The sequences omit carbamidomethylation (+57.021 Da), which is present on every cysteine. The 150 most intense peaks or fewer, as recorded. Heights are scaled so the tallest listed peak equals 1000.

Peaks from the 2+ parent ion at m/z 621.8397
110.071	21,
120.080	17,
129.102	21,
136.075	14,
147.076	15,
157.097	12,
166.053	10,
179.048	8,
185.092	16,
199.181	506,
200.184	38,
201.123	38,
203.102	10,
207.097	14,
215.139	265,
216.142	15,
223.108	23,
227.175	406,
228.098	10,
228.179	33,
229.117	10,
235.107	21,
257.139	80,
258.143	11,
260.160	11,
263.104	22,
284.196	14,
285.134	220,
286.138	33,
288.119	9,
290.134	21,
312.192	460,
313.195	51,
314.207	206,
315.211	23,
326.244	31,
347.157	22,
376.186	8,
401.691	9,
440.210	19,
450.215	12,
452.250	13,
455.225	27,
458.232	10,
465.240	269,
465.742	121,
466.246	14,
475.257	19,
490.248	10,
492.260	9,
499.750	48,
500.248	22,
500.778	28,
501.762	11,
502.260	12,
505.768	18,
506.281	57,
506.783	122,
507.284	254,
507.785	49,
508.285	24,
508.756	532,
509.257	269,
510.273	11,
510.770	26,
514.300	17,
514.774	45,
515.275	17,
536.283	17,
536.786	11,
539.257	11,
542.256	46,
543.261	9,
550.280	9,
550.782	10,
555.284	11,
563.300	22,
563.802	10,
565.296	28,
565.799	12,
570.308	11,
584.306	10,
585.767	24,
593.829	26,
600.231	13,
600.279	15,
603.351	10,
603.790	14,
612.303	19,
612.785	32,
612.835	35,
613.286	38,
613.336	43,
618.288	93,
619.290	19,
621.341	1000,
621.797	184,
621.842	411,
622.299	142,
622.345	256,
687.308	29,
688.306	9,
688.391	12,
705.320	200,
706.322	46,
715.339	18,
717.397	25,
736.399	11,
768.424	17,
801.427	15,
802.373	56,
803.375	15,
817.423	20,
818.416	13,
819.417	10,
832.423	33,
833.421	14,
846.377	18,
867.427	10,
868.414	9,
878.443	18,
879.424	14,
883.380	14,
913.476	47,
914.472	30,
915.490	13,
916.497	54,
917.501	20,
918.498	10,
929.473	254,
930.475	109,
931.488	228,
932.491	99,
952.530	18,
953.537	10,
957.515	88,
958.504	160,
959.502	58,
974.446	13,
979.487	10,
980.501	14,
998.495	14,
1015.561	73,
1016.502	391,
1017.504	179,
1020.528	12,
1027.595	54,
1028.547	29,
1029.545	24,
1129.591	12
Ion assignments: 215.14 [y2 +PV], 312.19 [y3 +P], 475.26 [y4 +Y], 603.35 [y5 +K], 717.40 [y6 +N], 832.42 [y7 +D], 929.47 [y8 +P], 465.24 [y8++], 1016.50 [y9 +S], 508.76 [y9++], 1129.59 [y10 +I], 565.30 [y10++], 227.18 [b2 +II], 314.21 [b3 +S], 768.42 [b7], 931.49 [b8 +Y], 1028.55 [b9 +P], 514.77 [b9++], 563.30 [b10++ +P], 998.50 [y9-H2O], 499.75 [y9-H2O++], 913.48 [b8-H2O], 505.77 [b9-H2O++], 199.18 [a2], 612.84 [prec-H2O++], 621.84 [prec++], 157.10 [int SP-CO], 185.09 [int SP], 201.12 [int IS], 455.23 [int PDNK], 618.29 [int PDNKY], 715.34 [int PDNKYP], 136.08 [imm(Y)], 200.18 [a2 13C], 216.14 [y2 13C], 228.18 [b2 13C], 313.20 [y3 13C], 315.21 [b3 13C], 465.74 [y8++ 13C], 466.25 [y8++ 13C2], 500.25 [y9-H2O++ 13C], 509.26 [y9++ 13C], 515.28 [b9++ 13C], 563.80 [b10++ 13C], 565.80 [y10++ 13C], 613.34 [prec-H2O++ 13C], 619.29 [int PDNKY 13C], 622.35 [prec++ 13C], 833.42 [y7 13C], 914.47 [b8-H2O 13C], 930.48 [y8 13C], 932.49 [b8 13C], 1017.50 [y9 13C], 1029.55 [b9 13C]
Top hit: IISPDNKYPPV [almost certain, 99%]
Mods: none
Chemical formula: C58H91N13O17
Calculated monoisotopic mass: 1241.6656 Da
Share of listed intensity explained: 59%
Bond coverage: 10 of 10
Observed mass: 1241.665 Da

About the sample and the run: Sample details: run type: standard. The experiment used HCD for fragmentation. The peptides are synthetic standards.